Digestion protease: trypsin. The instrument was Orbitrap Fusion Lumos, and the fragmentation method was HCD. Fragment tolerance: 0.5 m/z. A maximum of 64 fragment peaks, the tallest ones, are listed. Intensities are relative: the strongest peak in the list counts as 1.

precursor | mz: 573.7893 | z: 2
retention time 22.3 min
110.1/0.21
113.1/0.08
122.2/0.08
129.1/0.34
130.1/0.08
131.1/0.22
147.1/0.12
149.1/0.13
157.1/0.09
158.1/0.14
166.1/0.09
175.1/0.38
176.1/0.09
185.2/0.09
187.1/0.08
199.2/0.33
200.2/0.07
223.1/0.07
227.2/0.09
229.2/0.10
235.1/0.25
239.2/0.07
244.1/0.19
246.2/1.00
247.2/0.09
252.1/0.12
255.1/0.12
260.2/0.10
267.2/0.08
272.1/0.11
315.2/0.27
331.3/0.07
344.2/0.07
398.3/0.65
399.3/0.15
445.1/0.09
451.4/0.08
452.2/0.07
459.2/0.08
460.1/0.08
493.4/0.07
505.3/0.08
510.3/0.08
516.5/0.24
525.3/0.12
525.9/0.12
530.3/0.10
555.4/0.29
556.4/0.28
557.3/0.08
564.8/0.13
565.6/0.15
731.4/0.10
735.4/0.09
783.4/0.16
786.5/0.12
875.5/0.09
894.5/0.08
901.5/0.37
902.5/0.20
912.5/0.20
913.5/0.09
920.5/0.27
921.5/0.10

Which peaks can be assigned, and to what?
175.1 (y(1)), 246.2 (y(2)), 875.5 (y(7)), 516.5 (y(8)(2+)), 272.1 (b(2)), 510.3 (b(4)), 786.5 (b(6)), 901.5 (b(7)), 451.4 (b(7)(2+)), 157.1 (y(1)-H2O), 158.1 (y(1)-NH3), 344.2 (y(3)-NH3), 255.1 (b(2)-NH3), 493.4 (b(4)-NH3), 244.1 (a(2)), 564.8 (p-H2O(2+)), 110.1 (Imm-H), 902.5 (b(7) iso1)

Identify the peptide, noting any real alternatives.
1. DRHTYIDAR - 98%